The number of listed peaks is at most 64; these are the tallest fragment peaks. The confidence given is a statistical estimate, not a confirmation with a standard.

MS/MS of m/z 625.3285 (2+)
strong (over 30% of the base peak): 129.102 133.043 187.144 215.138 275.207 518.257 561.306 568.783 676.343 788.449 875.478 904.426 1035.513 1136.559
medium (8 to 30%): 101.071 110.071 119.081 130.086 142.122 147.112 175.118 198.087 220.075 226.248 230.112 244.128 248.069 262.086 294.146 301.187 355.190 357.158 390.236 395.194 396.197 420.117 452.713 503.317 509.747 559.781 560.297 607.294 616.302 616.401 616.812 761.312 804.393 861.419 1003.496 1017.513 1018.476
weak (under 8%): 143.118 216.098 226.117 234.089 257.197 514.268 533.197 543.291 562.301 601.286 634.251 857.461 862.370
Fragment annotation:
mz,ion
875.478,y8
1035.513,y9
187.144,a2
275.207,y2
215.138,b2
129.102,y1-H2O
568.783,y10 2+
1136.559,y10
133.043,immonium C(cam)
518.257,y9 2+
788.449,y7
147.112,y1
262.086,internal TC[Carbamidomethyl]
616.812,parent-NH3 2+
390.236,y3
616.401,y5
357.158,b3-H2O
248.069,internal C[Carbamidomethyl]S
509.747,y9-NH3 2+
1018.476,y9-NH3
420.117,internal C[Carbamidomethyl]SGD
130.086,y1-NH3
503.317,y4
220.075,internal C[Carbamidomethyl]S-CO
559.781,y10-H2O 2+
244.128,internal DK
634.251,b6
257.197,y2-H2O
234.089,internal TC[Carbamidomethyl]-CO
Best candidate: ITC[Carbamidomethyl]SGDLLDKK
Estimated probability: 99%
Modified residues: carbamidomethylation on C3 | Molecular formula: C52H92N14O19S | Theoretical neutral mass: 1248.6384 Da | Mass error: +3.2 ppm | Intensity explained: 63% | Cleavages seen: 9 of 10 | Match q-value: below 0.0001 | Measured neutral mass: 1248.642 Da | Residues the ladder does not order: G5-D6

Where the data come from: Digest: trypsin. MS/MS acquired on Orbitrap Exploris 480.